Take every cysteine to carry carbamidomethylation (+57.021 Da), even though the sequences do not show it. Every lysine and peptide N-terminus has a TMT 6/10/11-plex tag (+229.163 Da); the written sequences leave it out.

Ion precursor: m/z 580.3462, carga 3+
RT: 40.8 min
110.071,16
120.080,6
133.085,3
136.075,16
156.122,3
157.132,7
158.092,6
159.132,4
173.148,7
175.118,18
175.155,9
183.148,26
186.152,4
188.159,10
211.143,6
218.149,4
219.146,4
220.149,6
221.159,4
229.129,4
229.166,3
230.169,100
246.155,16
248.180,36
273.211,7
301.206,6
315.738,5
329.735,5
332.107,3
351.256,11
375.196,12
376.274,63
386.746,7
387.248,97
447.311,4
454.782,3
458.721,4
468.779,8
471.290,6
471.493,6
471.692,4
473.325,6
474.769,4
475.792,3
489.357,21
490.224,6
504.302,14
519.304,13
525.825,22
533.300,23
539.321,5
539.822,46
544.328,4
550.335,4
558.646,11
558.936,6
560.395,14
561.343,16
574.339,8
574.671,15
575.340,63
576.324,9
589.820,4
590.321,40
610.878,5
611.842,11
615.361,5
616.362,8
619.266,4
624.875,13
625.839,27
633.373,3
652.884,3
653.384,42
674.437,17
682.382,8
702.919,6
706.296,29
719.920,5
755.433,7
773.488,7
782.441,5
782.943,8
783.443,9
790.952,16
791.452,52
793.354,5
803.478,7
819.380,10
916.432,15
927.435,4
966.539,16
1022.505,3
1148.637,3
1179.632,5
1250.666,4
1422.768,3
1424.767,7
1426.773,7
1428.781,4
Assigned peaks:
* 136.075 = imm(Y)
* 230.169 = tag ion
* 273.211 = a1
* 301.206 = b1
* 329.735 = b2++
* 376.274 = y1
* 387.248 = b3++
* 468.779 = b4++
* 474.769 = y6-H2O++
* 489.357 = y2
* 533.300 = b5++
* 560.395 = y3
* 574.339 = parent-H2O+++
* 574.671 = parent-NH3+++
* 590.321 = b6++
* 625.839 = b7++
* 674.437 = y4
* 682.382 = b8++
* 719.920 = y8++
* 773.488 = b3
* 803.478 = y5
* 966.539 = y6
* 1179.632 = b6
* 1250.666 = b7
Shortlist: {"AKDYENAIK": "99%"}
PTMs: only the fixed ones; Explained intensity: 40%; Backbone bonds with an ion: 8 of 8; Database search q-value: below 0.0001; Organism: Mus musculus; Order not shown by the fragments: none

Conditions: Organism(s): Mus musculus. Sample details: material: CD4+ T cell blasts; extract: streptavidin affinity purification; mixed: p110δ-AviTag vs control pull-down, unstimulated vs TCR-stimulated. Protein digestion was performed with trypsin. Setup: Q Exactive Plus, HCD.